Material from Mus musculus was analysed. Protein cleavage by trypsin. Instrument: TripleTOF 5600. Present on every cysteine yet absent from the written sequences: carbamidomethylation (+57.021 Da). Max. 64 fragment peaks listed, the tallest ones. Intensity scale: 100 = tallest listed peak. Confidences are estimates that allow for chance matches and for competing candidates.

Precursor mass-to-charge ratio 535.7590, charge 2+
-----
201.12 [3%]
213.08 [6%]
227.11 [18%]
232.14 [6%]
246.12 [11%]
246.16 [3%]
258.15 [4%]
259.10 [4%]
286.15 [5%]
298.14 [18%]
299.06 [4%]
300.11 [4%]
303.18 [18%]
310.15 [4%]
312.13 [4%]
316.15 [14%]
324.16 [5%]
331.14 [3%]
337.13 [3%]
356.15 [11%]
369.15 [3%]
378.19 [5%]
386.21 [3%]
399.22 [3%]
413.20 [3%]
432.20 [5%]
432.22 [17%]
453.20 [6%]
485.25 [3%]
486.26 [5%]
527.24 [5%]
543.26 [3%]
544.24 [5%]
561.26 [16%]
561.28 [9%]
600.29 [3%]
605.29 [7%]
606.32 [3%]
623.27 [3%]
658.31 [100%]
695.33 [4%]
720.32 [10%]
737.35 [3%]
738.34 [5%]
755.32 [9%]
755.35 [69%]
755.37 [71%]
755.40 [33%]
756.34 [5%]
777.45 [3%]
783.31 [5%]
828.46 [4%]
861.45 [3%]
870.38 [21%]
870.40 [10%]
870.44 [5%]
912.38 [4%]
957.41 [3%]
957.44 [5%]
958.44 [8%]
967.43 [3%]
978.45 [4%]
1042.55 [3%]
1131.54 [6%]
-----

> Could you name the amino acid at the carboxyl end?
Arginine (R)

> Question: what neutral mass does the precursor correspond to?
Subtract 1.00728 from the m/z and multiply the result by 2: 1069.503 Da.

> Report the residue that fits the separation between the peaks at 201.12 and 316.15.
Delta = 115.03; match: aspartate (D) (residue mass 115.03).

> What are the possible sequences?
LSDPPEEAGR
Confidence: confident, 99%

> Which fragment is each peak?
201.12 b2 | 232.14 y2 | 286.15 y3-NH3 | 298.14 b3-H2O | 303.18 y3 | 316.15 b3 | 356.15 internal-PEE | 378.19 y7++ | 413.20 b4 | 432.22 y4 | 453.20 internal-PPEE | 527.24 precursor-NH3++ | 544.24 y5-NH3 | 561.26 y5 | 658.31 y6 | 737.35 y7-H2O | 738.34 y7-NH3 | 755.37 y7 | 870.40 y8 | 957.44 y9

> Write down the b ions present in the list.
b2, b3 and b4.

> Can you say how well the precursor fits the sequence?
Calculation gives m/z 535.7593, hence an error of -0.5 ppm.